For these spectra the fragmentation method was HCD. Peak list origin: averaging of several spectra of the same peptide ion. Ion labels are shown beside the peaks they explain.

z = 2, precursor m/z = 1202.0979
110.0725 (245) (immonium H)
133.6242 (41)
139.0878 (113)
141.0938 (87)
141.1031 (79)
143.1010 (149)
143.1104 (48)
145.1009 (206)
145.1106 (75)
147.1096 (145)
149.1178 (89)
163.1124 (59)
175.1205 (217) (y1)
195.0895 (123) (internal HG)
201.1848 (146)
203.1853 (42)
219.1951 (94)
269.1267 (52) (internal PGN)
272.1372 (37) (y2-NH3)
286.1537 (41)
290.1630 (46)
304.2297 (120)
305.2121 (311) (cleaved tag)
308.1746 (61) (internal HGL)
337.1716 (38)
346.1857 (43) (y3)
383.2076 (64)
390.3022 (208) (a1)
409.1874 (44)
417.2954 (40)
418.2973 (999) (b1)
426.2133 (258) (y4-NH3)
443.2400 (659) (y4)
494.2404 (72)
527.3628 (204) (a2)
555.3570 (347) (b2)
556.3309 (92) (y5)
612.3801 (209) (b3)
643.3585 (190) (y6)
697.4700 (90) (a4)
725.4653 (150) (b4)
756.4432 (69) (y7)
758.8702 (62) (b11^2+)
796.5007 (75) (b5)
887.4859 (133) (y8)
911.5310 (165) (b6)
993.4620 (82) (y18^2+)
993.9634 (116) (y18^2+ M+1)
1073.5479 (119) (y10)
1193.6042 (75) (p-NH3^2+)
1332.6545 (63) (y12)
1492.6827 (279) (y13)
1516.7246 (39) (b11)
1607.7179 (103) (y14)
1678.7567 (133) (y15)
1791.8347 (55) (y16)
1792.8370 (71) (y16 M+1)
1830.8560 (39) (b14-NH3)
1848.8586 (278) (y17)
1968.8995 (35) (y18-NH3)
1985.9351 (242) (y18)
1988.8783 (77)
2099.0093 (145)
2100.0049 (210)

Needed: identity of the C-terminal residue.
Residue: arginine (R).

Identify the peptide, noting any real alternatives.
- [iTRAQ8plex]-IHGLADC[Carbamidomethyl]MQGEMISLPGNR (99%)

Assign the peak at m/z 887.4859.
That peak, m/z 887.4859, is y8: the last 8 residues (MISLPGNR), charge 1+.

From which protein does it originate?
ATP synthase subunit alpha (atpA, P0ABB0), residues 41 to 59.